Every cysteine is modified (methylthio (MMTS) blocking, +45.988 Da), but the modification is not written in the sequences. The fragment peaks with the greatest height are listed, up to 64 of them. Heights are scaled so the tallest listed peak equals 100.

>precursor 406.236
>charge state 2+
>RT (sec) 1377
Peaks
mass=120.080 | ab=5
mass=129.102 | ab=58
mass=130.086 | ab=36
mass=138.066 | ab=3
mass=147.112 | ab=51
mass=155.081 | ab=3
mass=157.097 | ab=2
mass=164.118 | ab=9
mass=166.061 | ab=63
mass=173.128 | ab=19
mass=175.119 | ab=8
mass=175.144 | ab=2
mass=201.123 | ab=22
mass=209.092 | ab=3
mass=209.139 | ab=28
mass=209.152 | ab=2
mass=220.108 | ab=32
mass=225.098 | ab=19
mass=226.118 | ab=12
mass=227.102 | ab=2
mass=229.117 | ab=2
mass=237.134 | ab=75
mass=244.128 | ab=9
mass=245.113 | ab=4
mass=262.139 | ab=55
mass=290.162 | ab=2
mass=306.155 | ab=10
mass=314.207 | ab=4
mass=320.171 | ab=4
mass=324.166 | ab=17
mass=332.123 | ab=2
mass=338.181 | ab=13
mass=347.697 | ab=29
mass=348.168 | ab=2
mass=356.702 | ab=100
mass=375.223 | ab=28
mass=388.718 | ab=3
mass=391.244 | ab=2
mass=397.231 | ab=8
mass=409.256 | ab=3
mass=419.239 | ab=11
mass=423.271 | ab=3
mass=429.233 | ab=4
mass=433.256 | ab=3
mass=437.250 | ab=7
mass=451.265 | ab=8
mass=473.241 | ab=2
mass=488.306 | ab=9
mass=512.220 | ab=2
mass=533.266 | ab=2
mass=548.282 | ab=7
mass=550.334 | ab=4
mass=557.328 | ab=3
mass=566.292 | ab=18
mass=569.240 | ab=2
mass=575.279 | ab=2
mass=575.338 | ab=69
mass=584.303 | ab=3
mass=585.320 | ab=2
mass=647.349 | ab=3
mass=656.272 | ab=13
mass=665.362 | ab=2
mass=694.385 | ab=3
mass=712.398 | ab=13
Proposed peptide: VHSIIDK
Confidence: very strong
Competing matches: none found
Elemental formula: C36H62N10O11 | Calculated mass: 810.4600 Da | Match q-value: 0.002 | Measured neutral mass: 810.457 Da | Order not fixed by the main ion series: none
Ion assignments: 356.702 = y6 2+ | 237.134 = b2 | 575.338 = y5 | 129.102 = y1-H2O | 262.139 = y2 | 147.112 = y1 | 130.086 = y1-NH3 | 347.697 = y6-H2O 2+ | 209.139 = a2 | 375.223 = y3 | 201.123 = SI internal | 173.128 = SI-CO internal | 225.098 = HS internal | 324.166 = b3 | 712.398 = y6 | 338.181 = HSI internal | 419.239 = b4-H2O | 306.155 = b3-H2O | 488.306 = y4 | 244.128 = y2-H2O | 451.265 = HSII internal | 397.231 = p-H2O 2+ | 437.250 = b4 | 429.233 = SIID internal | 245.113 = y2-NH3 | 314.207 = SII internal | 550.334 = b5 | 320.171 = HSI-H2O internal | 647.349 = b6-H2O | 694.385 = y6-H2O | 409.256 = a4 | 557.328 = y5-H2O | 665.362 = b6 | 229.117 = ID internal

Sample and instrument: Sample origin: Marchantia polymorpha. Proteins were digested with trypsin. For these measurements the instrument was Orbitrap Exploris 480 and fragmentation was done by HCD.